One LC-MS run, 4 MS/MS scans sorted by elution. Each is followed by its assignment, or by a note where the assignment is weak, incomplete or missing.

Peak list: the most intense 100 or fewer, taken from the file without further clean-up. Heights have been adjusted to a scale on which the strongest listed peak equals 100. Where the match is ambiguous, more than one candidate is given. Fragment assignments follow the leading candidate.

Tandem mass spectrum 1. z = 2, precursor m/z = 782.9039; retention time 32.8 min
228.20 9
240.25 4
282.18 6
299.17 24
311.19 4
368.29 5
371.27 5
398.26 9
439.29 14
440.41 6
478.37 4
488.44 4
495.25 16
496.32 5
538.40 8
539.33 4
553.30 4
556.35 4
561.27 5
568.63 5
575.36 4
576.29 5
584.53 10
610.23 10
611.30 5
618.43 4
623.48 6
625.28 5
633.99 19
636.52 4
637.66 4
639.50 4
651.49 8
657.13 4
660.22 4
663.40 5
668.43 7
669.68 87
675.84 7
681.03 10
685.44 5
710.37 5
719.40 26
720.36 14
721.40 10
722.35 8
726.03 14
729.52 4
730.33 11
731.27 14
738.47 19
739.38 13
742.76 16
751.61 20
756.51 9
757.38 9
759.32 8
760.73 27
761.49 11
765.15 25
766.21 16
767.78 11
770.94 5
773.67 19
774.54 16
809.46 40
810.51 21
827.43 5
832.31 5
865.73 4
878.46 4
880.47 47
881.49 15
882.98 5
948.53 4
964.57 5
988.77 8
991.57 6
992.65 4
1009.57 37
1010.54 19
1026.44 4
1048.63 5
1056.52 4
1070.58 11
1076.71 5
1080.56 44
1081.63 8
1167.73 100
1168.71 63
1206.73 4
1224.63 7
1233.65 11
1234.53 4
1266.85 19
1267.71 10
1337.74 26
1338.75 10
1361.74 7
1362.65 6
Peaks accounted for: no ion series assigned
Ranking: no peptide assigned

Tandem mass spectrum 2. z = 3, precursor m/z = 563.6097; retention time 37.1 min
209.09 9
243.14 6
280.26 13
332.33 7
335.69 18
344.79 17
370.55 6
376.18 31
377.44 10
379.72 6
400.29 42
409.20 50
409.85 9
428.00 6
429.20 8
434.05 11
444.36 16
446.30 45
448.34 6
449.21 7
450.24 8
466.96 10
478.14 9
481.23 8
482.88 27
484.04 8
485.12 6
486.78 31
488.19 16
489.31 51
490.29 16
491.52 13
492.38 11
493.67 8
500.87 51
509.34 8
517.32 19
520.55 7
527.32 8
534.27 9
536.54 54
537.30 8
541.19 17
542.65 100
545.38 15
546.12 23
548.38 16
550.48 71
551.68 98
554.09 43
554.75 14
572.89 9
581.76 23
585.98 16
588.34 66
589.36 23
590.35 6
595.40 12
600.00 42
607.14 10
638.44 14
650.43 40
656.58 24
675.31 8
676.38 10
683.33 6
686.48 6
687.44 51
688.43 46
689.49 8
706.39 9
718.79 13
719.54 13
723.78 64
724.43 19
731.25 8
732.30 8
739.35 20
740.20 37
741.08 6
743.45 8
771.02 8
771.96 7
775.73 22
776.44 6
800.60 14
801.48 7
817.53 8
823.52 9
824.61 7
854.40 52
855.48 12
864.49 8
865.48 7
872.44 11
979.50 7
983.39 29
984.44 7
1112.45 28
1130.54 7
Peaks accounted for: 332.33 y(2) | 446.30 y(3) | 280.26 y(4)^2+ | 344.79 y(5)^2+ | 817.53 y(6) | 409.20 y(6)^2+ | 466.96 y(7)^2+ | 517.32 y(8)^2+ | 581.76 y(9)^2+ | 650.43 y(10)^2+ | 723.78 y(11)^2+ | 243.14 b(2) | 527.32 b(4) | 872.44 b(7) | 1130.54 b(9) | 429.20 y(3)-NH3
Ranking:
1. ELFHETDEEINK[+57.0215]K [65%]
2. ELFHETDEEINKK[+57.0215] [5%]

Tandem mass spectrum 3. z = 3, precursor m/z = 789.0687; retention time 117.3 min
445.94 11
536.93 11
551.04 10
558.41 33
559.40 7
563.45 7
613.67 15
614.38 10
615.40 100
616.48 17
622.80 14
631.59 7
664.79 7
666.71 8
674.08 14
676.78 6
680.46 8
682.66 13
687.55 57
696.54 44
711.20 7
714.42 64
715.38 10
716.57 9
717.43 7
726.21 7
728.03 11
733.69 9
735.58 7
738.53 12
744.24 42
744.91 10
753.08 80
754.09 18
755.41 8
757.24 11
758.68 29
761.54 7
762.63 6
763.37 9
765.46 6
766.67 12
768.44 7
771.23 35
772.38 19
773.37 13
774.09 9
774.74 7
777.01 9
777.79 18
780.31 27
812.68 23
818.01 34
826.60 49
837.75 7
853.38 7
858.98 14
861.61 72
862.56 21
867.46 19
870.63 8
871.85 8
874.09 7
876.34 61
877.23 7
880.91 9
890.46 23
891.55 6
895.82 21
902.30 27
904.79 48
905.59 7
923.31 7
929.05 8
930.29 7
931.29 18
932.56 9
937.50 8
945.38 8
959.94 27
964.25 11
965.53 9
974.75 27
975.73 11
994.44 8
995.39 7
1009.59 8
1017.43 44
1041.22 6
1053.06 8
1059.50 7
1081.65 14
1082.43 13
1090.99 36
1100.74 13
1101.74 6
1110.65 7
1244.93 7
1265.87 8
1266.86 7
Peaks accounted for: 558.41 y(6) | 615.40 y(7) | 714.42 y(8) | 861.61 y(9) | 974.75 y(10) | 1265.87 y(13) | 738.53 y(15)^2+ | 902.30 y(18)^2+ | 959.94 y(19)^2+ | 1017.43 y(20)^2+ | 1090.99 y(21)^2+ | 890.46 b(8) | 445.94 b(8)^2+ | 551.04 b(10)^2+ | 622.80 b(12)^2+ | 696.54 b(13)^2+ | 753.08 b(14)^2+ | 826.60 b(15)^2+ | 876.34 b(16)^2+ | 904.79 b(17)^2+ | 687.55 b(13)-H2O^2+ | 1081.65 b(21)^2+ or y(21)-H2O^2+ | 559.40 y(6) isotope | 616.48 y(7) isotope | 715.38 y(8) isotope | 862.56 y(9) isotope | 891.55 b(8) isotope | 975.73 y(10) isotope | 1266.86 y(13) isotope
Ranking:
1. [+57.0215]-AGFDDGNRPIGSFLFVGPTGVGK [45%]

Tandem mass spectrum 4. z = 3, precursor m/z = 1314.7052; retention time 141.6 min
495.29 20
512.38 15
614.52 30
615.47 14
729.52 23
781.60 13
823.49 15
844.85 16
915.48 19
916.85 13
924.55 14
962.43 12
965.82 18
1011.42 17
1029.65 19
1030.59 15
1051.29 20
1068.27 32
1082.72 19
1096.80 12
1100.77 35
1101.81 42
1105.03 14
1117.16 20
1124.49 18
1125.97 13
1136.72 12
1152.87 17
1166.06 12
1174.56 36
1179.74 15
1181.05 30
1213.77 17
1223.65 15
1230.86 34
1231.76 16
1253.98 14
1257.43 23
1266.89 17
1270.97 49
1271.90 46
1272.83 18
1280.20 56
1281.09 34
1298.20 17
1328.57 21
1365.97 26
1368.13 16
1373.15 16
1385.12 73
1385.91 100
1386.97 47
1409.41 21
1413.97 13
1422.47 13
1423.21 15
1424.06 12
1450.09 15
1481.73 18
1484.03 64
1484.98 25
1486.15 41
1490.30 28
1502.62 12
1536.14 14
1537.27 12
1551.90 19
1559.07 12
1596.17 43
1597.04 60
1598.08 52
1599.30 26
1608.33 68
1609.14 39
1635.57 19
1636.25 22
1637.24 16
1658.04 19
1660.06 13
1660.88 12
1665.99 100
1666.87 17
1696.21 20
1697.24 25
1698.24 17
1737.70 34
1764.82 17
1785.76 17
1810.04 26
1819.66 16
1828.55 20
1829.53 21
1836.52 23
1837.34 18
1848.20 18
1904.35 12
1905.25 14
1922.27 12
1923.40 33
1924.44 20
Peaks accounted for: 614.52 y(6) | 729.52 y(7) | 915.48 y(9) | 1029.65 y(10) | 1100.77 y(11) | 1213.77 y(12) | 1270.97 y(13) | 1385.12 y(15) | 1484.03 y(16) | 1597.04 y(17) | 1696.21 y(18) | 1011.42 y(21)^2+ | 512.38 b(6) | 965.82 b(10) | 1179.74 b(12) | 1423.21 b(14) | 1536.14 b(15) | 1922.27 b(19) | 1124.49 b(22)^2+ | 1280.20 b(25)^2+ | 1082.72 y(11)-H2O | 1904.35 b(19)-H2O | 615.47 y(6) isotope | 1030.59 y(10) isotope | 1271.90 y(13) isotope | 1424.06 b(14) isotope | 1484.98 y(16) isotope | 1537.27 b(15) isotope | 1598.08 y(17) isotope | 1697.24 y(18) isotope | 1905.25 b(19)-H2O isotope
Ranking:
1. [+57.0215]-VAVAGGIKPDTIKDIVAESPDLVIVGGGIANADDPVEAAK [30%]

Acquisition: This sample is of Staphylococcus aureus subsp. aureus str. Newman origin. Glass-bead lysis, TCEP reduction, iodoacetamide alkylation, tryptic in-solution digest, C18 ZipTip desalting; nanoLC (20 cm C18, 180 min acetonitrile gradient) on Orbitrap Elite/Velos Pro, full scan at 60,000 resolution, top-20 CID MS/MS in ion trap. Recorded for this sample: strain: Newman; material: cells; medium: chemically defined medium without methionine; treatment: methionine addition after methionine deprivation; dose: 10 mM methionine; time: 60 min after methionine addition; method: Orbitrap Elite, label-free. Proteolysis: trypsin. Fragment ions were generated by CID. Expect fragment mass errors of up to 0.5 m/z.